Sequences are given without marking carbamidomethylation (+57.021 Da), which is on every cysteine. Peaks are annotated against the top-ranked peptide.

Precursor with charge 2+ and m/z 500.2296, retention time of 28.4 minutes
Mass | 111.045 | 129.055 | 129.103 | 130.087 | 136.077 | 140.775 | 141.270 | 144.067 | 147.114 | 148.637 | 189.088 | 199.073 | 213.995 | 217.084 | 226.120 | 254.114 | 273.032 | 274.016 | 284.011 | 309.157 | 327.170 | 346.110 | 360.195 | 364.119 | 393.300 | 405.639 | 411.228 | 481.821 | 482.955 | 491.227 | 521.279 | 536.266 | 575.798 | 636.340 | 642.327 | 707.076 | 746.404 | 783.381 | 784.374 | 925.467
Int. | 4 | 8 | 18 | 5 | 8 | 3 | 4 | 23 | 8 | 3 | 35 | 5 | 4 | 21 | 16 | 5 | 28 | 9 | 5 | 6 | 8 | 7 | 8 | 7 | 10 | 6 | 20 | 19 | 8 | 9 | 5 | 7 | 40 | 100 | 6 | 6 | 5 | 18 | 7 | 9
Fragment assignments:
ion	m/z
y1+	147.114
y3+	411.228
y5+	636.340
y6+	783.381
b2+	217.084
b3+	364.119
y1-H2O+	129.103
y1-NH3+	130.087
y4-H2O+	521.279
b2-H2O+	199.073
b3-H2O+	346.110
a2+	189.088
p-H2O++	491.227
internal-PQ	226.120
internal-PQT-H2O	309.157
internal-PQT	327.170
immonium Y	136.077
Proposed peptide: DTM[+15.9949]PQTYK [fairly confident, 95%]
Monoisotopic mass: 998.4379 Da | Explained intensity: 57% | Backbone bonds with an ion: 4 of 7 | Protein: H2.0-like homeobox protein (HLX, Q14774) | Taxon: Homo sapiens | Neutral mass: 998.445 Da

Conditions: Sample origin: Homo sapiens. Peptides were produced with trypsin as the protease. Fragmentation technique: HCD.